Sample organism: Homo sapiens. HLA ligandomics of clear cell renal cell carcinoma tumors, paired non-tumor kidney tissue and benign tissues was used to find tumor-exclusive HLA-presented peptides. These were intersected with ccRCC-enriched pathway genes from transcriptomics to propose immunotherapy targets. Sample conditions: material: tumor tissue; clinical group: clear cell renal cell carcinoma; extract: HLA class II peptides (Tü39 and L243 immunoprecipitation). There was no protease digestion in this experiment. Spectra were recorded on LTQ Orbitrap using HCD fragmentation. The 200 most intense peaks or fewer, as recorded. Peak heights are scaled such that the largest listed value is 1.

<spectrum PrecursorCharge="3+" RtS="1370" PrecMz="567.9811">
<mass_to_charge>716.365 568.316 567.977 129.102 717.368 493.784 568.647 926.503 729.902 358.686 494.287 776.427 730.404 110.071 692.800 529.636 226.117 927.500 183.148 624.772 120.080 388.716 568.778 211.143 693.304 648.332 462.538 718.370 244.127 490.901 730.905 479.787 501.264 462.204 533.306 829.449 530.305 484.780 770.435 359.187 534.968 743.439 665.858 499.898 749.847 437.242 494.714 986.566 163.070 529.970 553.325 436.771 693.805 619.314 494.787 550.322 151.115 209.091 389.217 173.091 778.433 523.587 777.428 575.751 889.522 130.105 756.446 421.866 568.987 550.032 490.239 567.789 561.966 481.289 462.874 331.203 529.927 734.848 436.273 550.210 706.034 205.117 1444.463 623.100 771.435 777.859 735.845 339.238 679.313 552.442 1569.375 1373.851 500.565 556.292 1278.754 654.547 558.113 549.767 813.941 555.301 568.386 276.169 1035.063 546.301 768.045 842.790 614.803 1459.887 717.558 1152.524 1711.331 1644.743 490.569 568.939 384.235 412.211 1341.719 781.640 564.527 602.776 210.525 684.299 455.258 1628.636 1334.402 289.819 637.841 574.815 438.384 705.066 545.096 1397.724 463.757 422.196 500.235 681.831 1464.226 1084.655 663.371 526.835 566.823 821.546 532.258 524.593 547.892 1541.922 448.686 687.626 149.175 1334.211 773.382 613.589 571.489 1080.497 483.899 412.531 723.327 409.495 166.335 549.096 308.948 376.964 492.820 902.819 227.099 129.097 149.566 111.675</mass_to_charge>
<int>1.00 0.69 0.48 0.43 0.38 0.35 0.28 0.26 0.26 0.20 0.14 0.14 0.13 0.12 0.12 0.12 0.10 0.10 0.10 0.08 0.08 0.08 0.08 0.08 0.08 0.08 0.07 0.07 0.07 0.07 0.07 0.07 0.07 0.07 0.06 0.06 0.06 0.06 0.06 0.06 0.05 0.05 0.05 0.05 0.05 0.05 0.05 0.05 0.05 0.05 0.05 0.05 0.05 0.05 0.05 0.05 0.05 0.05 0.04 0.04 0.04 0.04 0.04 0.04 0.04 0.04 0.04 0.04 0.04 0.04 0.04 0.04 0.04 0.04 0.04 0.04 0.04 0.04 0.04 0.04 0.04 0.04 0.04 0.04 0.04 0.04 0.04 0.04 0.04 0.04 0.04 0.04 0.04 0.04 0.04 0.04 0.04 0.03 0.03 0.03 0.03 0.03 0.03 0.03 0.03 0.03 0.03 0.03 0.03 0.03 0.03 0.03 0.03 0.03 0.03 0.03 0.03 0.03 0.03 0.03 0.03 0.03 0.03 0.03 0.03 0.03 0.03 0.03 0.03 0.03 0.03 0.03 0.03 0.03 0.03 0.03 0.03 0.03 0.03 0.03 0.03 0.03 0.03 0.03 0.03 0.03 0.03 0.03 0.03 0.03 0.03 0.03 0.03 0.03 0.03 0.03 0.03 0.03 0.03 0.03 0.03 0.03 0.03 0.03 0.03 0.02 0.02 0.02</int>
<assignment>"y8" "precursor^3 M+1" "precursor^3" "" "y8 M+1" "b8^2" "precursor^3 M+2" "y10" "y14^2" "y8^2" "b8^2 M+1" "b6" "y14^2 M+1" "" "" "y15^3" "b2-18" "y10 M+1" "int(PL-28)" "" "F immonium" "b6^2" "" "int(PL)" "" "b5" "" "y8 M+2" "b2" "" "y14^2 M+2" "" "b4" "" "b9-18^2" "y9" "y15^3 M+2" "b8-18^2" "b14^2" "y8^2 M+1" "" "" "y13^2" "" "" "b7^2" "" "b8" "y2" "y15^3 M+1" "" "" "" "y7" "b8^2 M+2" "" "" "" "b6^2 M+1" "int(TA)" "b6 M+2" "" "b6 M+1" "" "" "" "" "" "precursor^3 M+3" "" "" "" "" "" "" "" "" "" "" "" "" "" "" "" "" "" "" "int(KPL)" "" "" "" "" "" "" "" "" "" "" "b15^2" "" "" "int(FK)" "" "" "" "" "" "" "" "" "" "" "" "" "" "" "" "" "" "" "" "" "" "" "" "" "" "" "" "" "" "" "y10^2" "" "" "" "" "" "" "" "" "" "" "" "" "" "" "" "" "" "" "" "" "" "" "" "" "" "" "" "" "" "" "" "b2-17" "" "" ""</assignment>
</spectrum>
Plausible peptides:
1) DKKEFKPLPGRTAASG (secure)
Calculated mass: 1700.9210 Da
Matched intensity: 56%
Source protein: Cytoskeleton-associated protein 5 (CKAP5, Q14008)
Precursor neutral mass: 1700.921 Da